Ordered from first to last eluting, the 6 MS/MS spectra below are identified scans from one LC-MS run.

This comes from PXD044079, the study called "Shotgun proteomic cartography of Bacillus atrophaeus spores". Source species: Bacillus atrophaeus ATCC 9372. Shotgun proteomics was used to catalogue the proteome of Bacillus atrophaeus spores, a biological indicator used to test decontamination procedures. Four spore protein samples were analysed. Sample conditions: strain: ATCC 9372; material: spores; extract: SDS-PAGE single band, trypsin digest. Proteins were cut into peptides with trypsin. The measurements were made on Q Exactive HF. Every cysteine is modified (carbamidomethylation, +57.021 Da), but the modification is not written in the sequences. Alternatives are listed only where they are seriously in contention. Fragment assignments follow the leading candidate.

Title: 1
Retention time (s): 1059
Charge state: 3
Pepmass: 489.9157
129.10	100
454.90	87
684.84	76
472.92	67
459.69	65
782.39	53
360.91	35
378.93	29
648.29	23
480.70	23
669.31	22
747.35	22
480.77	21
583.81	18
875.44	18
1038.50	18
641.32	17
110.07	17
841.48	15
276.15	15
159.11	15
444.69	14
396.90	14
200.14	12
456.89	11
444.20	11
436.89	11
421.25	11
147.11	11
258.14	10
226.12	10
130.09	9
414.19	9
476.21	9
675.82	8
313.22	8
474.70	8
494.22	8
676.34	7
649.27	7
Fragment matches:
y1-H2O: 129.10
y1-NH3: 130.09
y1: 147.11
a2: 159.11
y2-H2O: 258.14
y2: 276.15
y11+++: 456.89
internal SDKY: 494.22
y9++: 583.81
y10++: 641.32
y5: 648.29
y11-H2O++: 675.82
y11-NH3++: 676.34
y11++: 684.84
y6: 747.35
y7: 875.44
y8: 1038.50
Potential peptides: {"VSDKYKVEENEK": "almost certain"}

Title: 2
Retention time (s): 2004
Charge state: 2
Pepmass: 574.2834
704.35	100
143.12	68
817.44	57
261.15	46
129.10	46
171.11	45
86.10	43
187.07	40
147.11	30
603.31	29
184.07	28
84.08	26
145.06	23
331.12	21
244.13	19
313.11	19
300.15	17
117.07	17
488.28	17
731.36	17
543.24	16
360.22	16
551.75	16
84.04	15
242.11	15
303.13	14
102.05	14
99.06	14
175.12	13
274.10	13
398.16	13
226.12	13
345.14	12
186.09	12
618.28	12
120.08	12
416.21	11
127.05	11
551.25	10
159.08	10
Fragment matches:
imm E-H2O: 84.04
imm K-NH3: 84.08
imm L/I: 86.10
imm E: 102.05
a2: 117.07
b2-H2O: 127.05
y1-H2O: 129.10
b2: 145.06
y1: 147.11
internal GE-CO: 159.08
b3-H2O: 184.07
internal GE: 187.07
y2-NH3: 244.13
y2: 261.15
internal SGE: 274.10
internal GEL: 300.15
a4: 303.13
b4-H2O: 313.11
b4: 331.12
internal TDQ: 345.14
y3: 360.22
y4: 488.28
y5: 603.31
y6: 704.35
y7: 817.44
Potential peptides: {"GSGELTDQVNK": "almost certain"}

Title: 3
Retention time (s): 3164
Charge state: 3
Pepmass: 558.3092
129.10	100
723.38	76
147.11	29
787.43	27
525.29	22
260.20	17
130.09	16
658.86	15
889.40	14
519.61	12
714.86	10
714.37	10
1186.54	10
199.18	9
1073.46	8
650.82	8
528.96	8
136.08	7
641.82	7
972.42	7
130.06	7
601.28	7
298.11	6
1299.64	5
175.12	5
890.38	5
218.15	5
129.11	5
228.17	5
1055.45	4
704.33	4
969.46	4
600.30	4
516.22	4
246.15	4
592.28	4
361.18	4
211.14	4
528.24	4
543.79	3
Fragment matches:
y1-H2O: 129.10
imm R: 129.11
y1-NH3: 130.09
y1: 147.11
b2-NH3: 211.14
b2: 228.17
y2: 260.20
y13+++: 525.29
y9-NH3++: 543.79
b10++: 600.30
b11-H2O++: 641.82
b11++: 650.82
y11++: 658.86
y12-H2O++: 714.37
y12-NH3++: 714.86
y12++: 723.38
y13++: 787.43
Potential peptides: {"VKEGREEEIETIIK": "almost certain"}

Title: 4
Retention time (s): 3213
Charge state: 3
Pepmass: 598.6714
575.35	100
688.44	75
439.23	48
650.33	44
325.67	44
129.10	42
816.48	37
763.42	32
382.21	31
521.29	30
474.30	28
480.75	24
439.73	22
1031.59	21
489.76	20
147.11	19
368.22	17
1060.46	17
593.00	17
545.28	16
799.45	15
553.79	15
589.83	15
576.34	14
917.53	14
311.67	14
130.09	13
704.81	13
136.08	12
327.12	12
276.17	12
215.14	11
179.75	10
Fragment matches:
internal LT: 215.14
y2: 276.17
b5++: 325.67
b6++: 382.21
b7++: 439.23
y4: 474.30
b8-H2O++: 480.75
b8++: 489.76
b4: 521.29
b9-NH3++: 545.28
b9++: 553.79
y5: 575.35
prec-NH3+++: 593.00
b5: 650.33
y6: 688.44
b6: 763.42
y7: 816.48
y8: 917.53
y9: 1031.59
Potential peptides: {"NRIHEINTQLTVVTR": "almost certain"}

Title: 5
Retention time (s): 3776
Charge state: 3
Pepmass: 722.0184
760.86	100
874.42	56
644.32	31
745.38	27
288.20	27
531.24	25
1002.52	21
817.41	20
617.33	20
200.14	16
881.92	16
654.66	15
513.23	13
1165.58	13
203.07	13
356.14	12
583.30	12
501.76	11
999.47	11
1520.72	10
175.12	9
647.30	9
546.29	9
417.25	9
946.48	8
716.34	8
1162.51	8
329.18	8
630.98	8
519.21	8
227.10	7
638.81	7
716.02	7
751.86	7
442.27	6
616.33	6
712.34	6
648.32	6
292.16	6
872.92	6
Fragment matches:
y1: 175.12
internal AK: 200.14
b2: 203.07
internal PE: 227.10
y2: 288.20
internal YK: 292.16
internal AKE: 329.18
internal PEE: 356.14
y3: 417.25
internal AKEI: 442.27
y8++: 501.76
b5-H2O: 513.23
internal PEEY: 519.21
b5: 531.24
y4: 546.29
y9++: 583.30
a6: 616.33
y5: 617.33
y15+++: 630.98
y10-H2O++: 638.81
b6: 644.32
internal PEEYK: 647.30
y16+++: 654.66
y11++: 712.34
prec-H2O+++: 716.02
prec-NH3+++: 716.34
y6: 745.38
y12-H2O++: 751.86
y12++: 760.86
y13++: 817.41
y14-H2O++: 872.92
y7: 874.42
y14++: 881.92
b9: 999.47
y8: 1002.52
y9: 1165.58
y12: 1520.72
Potential peptides: {"SDAKEIPEEYKEQAEELR": "almost certain"}

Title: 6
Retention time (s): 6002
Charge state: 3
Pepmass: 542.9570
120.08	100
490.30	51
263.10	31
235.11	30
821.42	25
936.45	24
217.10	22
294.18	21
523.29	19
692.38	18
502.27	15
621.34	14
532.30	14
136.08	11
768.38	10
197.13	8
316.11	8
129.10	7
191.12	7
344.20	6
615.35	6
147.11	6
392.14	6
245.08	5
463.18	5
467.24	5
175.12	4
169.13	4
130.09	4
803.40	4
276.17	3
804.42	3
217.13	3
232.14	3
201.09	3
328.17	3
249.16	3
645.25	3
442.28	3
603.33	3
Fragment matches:
imm F: 120.08
imm Y: 136.08
y1: 175.12
b3: 467.24
y5: 502.27
y6: 615.35
b6: 768.38
Potential peptides: {"RFYPFGPFLGAQAR": "highly likely"}